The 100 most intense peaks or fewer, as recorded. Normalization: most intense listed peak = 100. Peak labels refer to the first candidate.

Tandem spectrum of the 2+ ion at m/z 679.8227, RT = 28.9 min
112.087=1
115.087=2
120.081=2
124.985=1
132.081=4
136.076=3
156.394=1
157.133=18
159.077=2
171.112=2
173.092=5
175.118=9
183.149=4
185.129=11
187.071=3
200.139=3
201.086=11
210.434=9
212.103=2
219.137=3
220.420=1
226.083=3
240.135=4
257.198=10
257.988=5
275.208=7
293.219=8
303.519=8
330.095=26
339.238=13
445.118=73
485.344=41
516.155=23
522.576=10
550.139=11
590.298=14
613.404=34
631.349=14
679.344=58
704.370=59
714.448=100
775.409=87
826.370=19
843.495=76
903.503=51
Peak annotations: 714.448 y7, 843.495 y8, 445.118 b3, 485.344 y4, 613.404 y6, 330.095 b2, 516.155 b4, 339.238 internal-PIK, 201.086 internal-AE, 257.198 y2-H2O, 275.208 y2, 173.092 internal-AE-CO, 187.071 internal-DA, 159.077 internal-TG
Possible sequences:
#1 C(+39.99)WDAETGAPIKK - 0.75

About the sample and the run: Sample species: Chlamydomonas reinhardtii. enzyme=trypsin. Mass spectrometer used: Q Exactive HF.